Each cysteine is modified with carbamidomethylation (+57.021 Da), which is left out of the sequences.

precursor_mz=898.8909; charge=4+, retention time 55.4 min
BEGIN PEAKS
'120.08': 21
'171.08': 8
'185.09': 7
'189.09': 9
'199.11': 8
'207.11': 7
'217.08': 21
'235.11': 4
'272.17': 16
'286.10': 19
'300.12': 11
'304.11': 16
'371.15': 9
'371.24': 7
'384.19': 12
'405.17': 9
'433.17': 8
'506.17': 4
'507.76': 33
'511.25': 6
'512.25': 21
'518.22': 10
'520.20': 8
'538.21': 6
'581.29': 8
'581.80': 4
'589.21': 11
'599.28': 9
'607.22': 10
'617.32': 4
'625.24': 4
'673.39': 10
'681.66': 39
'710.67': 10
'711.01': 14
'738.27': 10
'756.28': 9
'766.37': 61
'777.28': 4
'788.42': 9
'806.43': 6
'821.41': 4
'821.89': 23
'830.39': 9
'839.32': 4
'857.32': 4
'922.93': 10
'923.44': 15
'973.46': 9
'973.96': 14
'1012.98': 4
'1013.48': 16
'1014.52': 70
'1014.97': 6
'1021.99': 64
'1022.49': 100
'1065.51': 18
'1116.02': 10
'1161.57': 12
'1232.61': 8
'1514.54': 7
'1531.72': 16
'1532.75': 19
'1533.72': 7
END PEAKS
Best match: TDSFSSMTSDSDTTSPTGQQPSDAFPEDSSKVPR - 0.99
Modified residues: none; Formula: C147H226N40O63S; Explained intensity: 90%; Protein match: Rho GTPase-activating protein 25 (ARHGAP25, P42331); Observed mass: 3591.534 Da
What each peak is: immonium F = 120.08, internal SP = 185.09, a2 = 189.09, internal PT = 199.11, internal SF-CO = 207.11, b2 = 217.08, internal SF = 235.11, y2 = 272.17, b3-H2O = 286.10, internal PSD = 300.12, b3 = 304.11, internal PSDA = 371.15, y3 = 371.24, internal PTGQ = 384.19, b4-H2O = 433.17, y9^2+ = 507.76, y14^3+ = 511.25, internal PTGQQ = 512.25, internal PSDAF = 518.22, b5-H2O = 520.20, b5 = 538.21, y10^2+ = 581.29, b6-H2O = 607.22, b6 = 625.24, y6 = 673.39, y19^3+ = 681.66, y20^3+ = 710.67, y20^3+ M+1 = 711.01, b7-H2O = 738.27, b7 = 756.28, y14^2+ = 766.37, y7 = 788.42, y15-H2O^2+ = 821.41, y15-NH3^2+ = 821.89, y15^2+ = 830.39, b8-H2O = 839.32, b8 = 857.32, y17^2+ = 922.93, y17^2+ M+1 = 923.44, y18^2+ = 973.46, y18^2+ M+1 = 973.96, y19-H2O^2+ = 1012.98, y19-NH3^2+ = 1013.48, y9 = 1014.52, y19^2+ = 1021.99, y19^2+ M+1 = 1022.49, y20^2+ = 1065.51, y21^2+ = 1116.02, y10 = 1161.57, y11 = 1232.61, y14 = 1531.72

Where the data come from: Origin (species): Homo sapiens. Recorded for this sample: extract: whole proteome; method: triplex SILAC (light/medium/heavy), basic reversed-phase fractionation, Q Exactive; silac mix: light lenalidomide 1 uM, medium lenalidomide 10 uM, heavy DMSO; fraction: 15. Protease: trypsin. Fragmentation = HCD.